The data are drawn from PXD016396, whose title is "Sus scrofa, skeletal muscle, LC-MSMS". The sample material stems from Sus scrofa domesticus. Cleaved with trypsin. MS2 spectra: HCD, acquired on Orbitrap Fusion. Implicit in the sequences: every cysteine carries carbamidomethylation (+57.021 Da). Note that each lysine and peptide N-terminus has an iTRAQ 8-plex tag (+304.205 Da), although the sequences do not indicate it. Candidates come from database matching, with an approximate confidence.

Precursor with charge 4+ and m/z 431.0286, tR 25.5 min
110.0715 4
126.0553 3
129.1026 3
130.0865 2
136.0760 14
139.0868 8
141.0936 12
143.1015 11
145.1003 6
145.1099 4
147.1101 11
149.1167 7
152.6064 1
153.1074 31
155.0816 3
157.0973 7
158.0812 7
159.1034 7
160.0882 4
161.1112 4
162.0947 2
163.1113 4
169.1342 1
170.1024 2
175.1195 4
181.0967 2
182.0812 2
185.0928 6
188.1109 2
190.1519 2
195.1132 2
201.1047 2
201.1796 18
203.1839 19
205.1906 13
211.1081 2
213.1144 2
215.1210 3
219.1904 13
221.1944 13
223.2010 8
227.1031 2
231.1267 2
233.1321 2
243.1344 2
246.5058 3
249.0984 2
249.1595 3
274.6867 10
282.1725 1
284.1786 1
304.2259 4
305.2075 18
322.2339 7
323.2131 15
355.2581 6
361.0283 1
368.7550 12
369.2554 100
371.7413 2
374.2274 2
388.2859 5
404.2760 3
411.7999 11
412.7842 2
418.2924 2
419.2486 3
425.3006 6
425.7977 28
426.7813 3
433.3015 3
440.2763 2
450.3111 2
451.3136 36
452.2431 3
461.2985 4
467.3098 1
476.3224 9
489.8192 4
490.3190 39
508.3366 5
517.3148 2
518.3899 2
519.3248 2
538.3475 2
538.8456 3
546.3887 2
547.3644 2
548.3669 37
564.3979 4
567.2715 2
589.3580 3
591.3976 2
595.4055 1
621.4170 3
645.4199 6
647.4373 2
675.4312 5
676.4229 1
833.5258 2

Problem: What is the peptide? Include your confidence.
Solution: KIEPPPK (98%)

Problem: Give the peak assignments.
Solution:
mz,ion
274.69,y2^2
305.21,cleaved tag
323.21,y3^2
369.26,b1^2
371.74,y4^2
425.80,b2^2
433.30,y1-H2O
451.31,y1
490.32,b3^2
538.85,b4^2
548.37,y2
645.42,y3

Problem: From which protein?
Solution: Titin (A0A480SN35), residues 4750 to 4756.

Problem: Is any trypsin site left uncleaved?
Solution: Uncut after K1; total 1.

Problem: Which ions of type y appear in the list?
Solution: y1, y2, y3 and y4.

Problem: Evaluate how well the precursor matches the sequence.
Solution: The calculated value is m/z 431.0327, and the resulting error is -9.4 ppm.